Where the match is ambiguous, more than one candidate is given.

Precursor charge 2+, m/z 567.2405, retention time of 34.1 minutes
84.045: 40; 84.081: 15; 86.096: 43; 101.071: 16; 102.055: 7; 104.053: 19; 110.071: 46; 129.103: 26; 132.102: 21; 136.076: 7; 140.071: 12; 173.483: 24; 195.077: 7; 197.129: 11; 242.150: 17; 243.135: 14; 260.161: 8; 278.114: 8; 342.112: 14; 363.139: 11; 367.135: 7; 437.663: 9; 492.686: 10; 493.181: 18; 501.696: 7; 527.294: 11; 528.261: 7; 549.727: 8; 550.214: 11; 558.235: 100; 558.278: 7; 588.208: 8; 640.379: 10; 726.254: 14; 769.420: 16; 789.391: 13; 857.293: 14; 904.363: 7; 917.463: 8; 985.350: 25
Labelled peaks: 84.045 -> immonium Q-NH3; 86.096 -> immonium L/I; 101.071 -> a1; 104.053 -> immonium M; 110.071 -> immonium H; 132.102 -> y1; 242.150 -> y2-H2O; 243.135 -> y2-NH3; 260.161 -> y2; 363.139 -> b6-H2O^2; 367.135 -> DNH internal; 437.663 -> b7^2; 492.686 -> b8-H2O^2; 493.181 -> b8-NH3^2; 501.696 -> b8^2; 528.261 -> y4; 558.235 -> parent-H2O^2; 588.208 -> b5-H2O; 726.254 -> b6-NH3; 857.293 -> b7-NH3; 904.363 -> y7; 985.350 -> b8-NH3
Candidate sequences:
1. QTM(ox)DNHMQL [firm]
Chemical formula: C44H72N14O17S2; Monoisotopic mass: 1132.4641 Da; Precursor error: +2.0 ppm; Bond coverage: 4 of 8; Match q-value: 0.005; Observed mass: 1132.466 Da

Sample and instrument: Origin (species): Homo sapiens. Experimental condition: run type: fraction series; strain: SK-N-MC expressing HLA-A*02:01; material: cells; health: Ewing sarcoma; treatment: interferon gamma; dose: 100 IU/mL; time: 24 h; extract: HLA class I peptides (bb7.2 immunoprecipitation); fraction: 6. Note that the peptides were measured with no protease digestion. Fragmentation was carried out by HCD, with Orbitrap Fusion as the instrument.